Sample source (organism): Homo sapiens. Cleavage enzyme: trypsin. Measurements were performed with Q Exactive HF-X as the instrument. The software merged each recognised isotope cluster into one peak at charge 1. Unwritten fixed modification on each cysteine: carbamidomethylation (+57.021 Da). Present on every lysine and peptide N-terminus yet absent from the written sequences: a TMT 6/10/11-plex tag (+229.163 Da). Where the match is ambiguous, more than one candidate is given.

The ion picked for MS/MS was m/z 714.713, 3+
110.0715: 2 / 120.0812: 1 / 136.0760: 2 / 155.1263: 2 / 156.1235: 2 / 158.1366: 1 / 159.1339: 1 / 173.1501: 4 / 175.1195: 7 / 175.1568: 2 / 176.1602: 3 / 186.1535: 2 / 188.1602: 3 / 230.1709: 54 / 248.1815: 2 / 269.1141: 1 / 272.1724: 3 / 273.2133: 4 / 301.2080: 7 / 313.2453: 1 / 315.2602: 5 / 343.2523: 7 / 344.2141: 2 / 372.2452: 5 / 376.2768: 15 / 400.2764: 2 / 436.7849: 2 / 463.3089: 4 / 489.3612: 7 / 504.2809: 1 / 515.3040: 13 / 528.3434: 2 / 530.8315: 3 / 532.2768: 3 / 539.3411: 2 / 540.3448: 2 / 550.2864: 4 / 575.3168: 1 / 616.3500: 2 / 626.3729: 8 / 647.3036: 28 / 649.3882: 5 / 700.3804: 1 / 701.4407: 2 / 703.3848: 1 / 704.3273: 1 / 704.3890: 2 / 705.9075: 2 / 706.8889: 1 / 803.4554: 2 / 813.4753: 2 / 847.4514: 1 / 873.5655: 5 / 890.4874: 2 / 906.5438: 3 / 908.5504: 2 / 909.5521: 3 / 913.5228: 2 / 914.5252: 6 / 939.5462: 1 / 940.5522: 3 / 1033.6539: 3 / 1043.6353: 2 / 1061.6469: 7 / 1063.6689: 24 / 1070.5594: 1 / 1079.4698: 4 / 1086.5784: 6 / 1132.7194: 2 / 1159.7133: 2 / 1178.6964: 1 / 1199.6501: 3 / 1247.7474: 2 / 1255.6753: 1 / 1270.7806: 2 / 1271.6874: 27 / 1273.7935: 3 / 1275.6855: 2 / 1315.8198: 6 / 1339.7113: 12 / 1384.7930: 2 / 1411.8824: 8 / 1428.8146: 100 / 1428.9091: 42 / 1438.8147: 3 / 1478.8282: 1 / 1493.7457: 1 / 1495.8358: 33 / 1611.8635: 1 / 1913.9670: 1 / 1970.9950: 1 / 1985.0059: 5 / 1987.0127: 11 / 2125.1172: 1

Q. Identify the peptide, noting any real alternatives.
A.
1. AACN[Deamidated]GPYDGKWSK: near certain

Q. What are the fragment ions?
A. {"y1": 376.2768, "y2": 463.3089, "y3": 649.3882, "y5": 1063.6689, "y6": 1178.6964, "y8": 1438.8147, "y9": 1495.8358, "b1": 301.2080, "b2": 372.2452, "b3": 532.2768, "b4": 647.3036, "b5": 704.3273, "b8": 1079.4698, "b10": 1493.7457, "a1": 273.2133, "a3": 504.2809, "imm. Y": 136.0760, "whole tag": 230.1709}

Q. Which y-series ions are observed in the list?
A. y1, y2, y3, y5, y6, y8 and y9.

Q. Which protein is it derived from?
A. Isoform 2 of Glyoxalase domain-containing protein 4 (GLOD4, Q9HC38-2), residues 43 to 55 (not unique: other genes encoding it, 1).

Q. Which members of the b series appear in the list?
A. b1, b2, b3, b4, b5, b8 and b10.